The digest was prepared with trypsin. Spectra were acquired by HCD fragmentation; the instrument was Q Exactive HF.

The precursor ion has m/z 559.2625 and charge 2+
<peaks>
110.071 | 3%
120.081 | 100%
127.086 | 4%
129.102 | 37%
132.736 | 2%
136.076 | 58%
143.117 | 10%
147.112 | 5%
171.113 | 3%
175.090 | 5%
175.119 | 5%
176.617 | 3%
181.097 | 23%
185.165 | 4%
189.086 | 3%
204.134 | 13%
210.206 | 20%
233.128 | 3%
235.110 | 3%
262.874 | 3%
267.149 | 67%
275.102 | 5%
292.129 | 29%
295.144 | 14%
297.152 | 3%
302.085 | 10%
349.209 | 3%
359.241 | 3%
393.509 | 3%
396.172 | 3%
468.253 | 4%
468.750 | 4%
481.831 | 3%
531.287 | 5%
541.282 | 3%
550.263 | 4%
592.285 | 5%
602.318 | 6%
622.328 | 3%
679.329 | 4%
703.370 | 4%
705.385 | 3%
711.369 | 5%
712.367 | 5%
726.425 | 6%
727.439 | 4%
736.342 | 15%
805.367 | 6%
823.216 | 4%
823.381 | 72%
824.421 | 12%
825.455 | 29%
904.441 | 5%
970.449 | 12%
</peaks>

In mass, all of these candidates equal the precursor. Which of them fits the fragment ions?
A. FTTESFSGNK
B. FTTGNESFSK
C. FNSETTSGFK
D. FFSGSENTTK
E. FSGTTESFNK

D fits best. Matching the b and y ions to the spectrum gives 2 for A, 3 for B, 2 for C, 8 for D and 4 for E.

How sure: secure, 99%
Labelled peaks:
| m/z | ion |
|---|---|
| 120.081 | immonium F |
| 129.102 | y(1)-H2O+ |
| 147.112 | y(1)+ |
| 235.110 | internal FS |
| 267.149 | a(2)+ |
| 292.129 | internal FSG |
| 295.144 | b(2)+ |
| 349.209 | y(3)+ |
| 550.263 | precursor-H2O++ |
| 592.285 | y(5)+ |
| 679.329 | y(6)+ |
| 736.342 | y(7)+ |
| 805.367 | y(8)-H2O+ |
| 823.381 | y(8)+ |
| 970.449 | y(9)+ |